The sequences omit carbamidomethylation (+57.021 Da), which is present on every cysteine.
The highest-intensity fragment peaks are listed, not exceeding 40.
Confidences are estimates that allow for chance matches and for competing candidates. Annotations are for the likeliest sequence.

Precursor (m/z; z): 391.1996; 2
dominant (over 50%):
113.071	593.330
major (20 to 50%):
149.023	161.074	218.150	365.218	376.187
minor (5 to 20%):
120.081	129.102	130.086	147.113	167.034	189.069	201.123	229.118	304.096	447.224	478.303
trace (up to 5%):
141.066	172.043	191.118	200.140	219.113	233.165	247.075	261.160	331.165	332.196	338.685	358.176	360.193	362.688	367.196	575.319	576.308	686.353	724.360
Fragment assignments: y1 (147.113); y2 (218.150); y3 (365.218); y4 (478.303); y5 (593.330); y6^2 (362.688); b2 (189.069); b3 (304.096); y1-H2O (129.102); y1-NH3 (130.086); y2-H2O (200.140); y2-NH3 (201.123); y5-H2O (575.319); y5-NH3 (576.308); a2 (161.074); internal FA-CO (191.118); internal FA (219.113); internal DI (229.118); internal IF-CO (233.165); internal MD (247.075); internal IF (261.160); internal IFA (332.196); internal DIF (376.187); internal DIFA (447.224); immonium F (120.081)
First choice: GMDIFAK
Est. probability: 99%
Mods: none; Monoisotopic mass: 780.3840 Da; Precursor mass error: +0.8 ppm; Matched intensity: 70%; Bond coverage: 6 of 6; From protein: Chloride intracellular channel protein 4 (CLIC4, Q9Y696); Precursor neutral mass: 780.385 Da; Residues the ladder does not order: none

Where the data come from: Taxonomy: Homo sapiens. Peptide fragmentation: HCD.